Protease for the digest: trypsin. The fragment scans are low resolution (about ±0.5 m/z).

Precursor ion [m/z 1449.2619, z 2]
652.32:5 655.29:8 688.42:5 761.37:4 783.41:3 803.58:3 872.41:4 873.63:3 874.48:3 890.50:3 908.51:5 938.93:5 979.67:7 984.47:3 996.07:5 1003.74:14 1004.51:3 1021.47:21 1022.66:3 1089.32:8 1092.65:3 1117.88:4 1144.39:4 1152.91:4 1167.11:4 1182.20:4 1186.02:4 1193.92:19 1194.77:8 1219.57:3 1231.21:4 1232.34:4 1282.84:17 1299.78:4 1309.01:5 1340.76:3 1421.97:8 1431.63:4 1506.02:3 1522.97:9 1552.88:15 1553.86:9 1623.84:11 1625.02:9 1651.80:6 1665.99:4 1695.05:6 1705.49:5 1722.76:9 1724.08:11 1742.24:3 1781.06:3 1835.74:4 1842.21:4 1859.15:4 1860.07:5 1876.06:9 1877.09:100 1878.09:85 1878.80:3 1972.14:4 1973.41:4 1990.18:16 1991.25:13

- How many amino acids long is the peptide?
  25 residues long.

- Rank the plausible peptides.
  AFDTTGEWLPQETLDTIK[+8.0142]EYLIAVK[+8.0142], firm

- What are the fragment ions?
  979.67 y_8; 1092.65 y_9; 1193.92 y_10; 1421.97 y_12; 1522.97 y_13; 1877.09 y_16; 1990.18 y_17; 1232.34 y_21(2+); 1282.84 y_22(2+); 908.51 b_8; 1021.47 b_9; 1859.15 y_16-H2O; 1972.14 y_17-H2O; 1022.66 b_9 isotope; 1194.77 y_10 isotope; 1878.09 y_16 isotope; 1991.25 y_17 isotope

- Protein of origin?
  Isocitrate dehydrogenase [NADP] (icd, P65099), residues 66 to 90.

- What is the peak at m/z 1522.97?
  Ion: y_13. m/z: 1522.97. Corresponds to the last 13 residues (TLDTIKEYLIAVK), charge 1+.

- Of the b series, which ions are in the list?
  b8 and b9.